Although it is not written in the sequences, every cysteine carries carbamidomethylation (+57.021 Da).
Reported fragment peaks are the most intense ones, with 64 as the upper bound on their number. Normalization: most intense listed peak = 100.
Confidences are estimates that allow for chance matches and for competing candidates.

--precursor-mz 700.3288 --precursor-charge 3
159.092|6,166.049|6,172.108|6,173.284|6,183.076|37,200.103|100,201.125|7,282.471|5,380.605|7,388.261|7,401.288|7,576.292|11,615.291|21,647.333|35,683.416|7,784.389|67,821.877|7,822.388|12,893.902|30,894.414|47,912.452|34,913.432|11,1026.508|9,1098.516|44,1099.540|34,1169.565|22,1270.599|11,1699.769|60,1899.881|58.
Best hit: AQLSGGEGETAWQHAQLCR 99%
Calculated mass: 2097.9650 Da | Mass error: -0.2 ppm | Share of listed intensity explained: 75% | Bond coverage: 11 of 18 | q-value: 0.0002
Annotated peaks: 159.09 = imm(W); 172.11 = a2; 183.08 = b2-NH3; 200.10 = b2; 201.13 = internal LS; 576.29 = y4; 647.33 = y5; 784.39 = y6; 821.88 = y14(2+); 893.90 = y16(2+); 912.45 = y7; 1098.52 = y8; 1169.57 = y9; 1270.60 = y10; 1699.77 = y15; 1899.88 = y17

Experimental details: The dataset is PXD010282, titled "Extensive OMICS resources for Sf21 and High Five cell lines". The study's record names Spodoptera frugiperda and Trichoplusia ni. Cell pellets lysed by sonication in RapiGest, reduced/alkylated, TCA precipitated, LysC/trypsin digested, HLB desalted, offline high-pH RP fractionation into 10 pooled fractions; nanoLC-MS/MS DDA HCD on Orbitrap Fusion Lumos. Recorded for this sample: strain: High Five; material: cells; extract: tryptic peptides, high pH reversed-phase prefractionated; method: MaxQuant Andromeda peak list, HCD FTMS. Protease used: trypsin. The software merged each recognised isotope cluster into one peak at charge 1.